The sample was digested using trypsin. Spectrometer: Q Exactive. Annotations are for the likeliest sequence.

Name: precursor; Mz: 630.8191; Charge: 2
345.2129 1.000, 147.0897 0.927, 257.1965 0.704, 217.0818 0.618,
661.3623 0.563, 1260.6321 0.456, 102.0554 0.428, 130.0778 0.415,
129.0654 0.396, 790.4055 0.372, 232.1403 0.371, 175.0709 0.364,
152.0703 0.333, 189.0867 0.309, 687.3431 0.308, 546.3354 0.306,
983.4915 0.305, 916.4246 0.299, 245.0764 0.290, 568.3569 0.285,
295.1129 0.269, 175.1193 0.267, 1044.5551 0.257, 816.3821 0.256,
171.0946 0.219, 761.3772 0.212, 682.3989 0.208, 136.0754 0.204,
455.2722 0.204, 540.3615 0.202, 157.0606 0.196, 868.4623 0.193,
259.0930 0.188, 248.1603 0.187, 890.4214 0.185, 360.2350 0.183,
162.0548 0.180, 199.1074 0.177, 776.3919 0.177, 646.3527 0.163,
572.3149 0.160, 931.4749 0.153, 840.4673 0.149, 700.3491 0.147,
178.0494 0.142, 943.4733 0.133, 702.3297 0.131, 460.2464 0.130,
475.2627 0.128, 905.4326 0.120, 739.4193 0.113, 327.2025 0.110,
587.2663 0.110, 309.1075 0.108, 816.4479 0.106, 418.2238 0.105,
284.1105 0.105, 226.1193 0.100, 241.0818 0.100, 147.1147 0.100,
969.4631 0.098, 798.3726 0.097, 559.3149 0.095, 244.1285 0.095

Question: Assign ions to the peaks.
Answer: imm(E) (102.06); y1 (147.11); a2 (189.09); b2 (217.08); y2 (248.16); y3-H2O (327.20); y3 (345.21); y5 (559.31); b6 (702.33); y7 (816.45); b8 (916.42); y8 (931.47); y9 (1044.56); parent (1260.63)

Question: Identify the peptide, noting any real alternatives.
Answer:
1) SELDKEVDPTK: 99%
Likely interfering peptide: RLNAINGEDEE, charge 2, m/z 630.30; its peaks: b4 (455.27); b5 (568.36); b6 (682.40); b7 (739.42); b8 (868.46); b9 (983.49)